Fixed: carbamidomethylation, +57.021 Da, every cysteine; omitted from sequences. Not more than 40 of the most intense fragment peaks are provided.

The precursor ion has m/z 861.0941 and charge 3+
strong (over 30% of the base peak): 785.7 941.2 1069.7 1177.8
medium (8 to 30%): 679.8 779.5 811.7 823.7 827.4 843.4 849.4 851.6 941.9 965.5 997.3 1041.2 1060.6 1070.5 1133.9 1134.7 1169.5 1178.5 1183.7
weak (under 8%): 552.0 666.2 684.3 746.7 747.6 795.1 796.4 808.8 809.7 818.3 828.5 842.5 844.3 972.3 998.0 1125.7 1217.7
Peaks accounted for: 941.2: y16++, 1177.8: y21++, 1069.7: y19++, 785.7: y21+++, 823.7: y22+++, 1041.2: y18++, 965.5: y9, 1133.9: y20++ or b20++, 997.3: y17++, 1060.6: y19-H2O++, 808.8: b14++, 1217.7: y11, 746.7: y13++, 552.0: y10++, 684.3: b7-NH3
Match: LNSEGSLPQYFKDHPVYYAGPAK - 99%
Monoisotopic mass: 2580.2649 Da; Precursor error: -1.7 ppm; Explained intensity: 56%; Bond coverage: 10 of 22; Order not fixed by the main ion series: S3-E4, P8-Y10, F11-K12, P15-K23

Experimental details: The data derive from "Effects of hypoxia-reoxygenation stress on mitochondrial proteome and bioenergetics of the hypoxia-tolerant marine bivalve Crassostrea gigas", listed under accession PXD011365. Sample: Magallana gigas. Experimental condition: material: gill mitochondria; extract: phosphoprotein-enriched mitochondrial proteins. Protease: trypsin. Fragmentation type: CID. The fragment scans are low resolution (about ±0.5 m/z).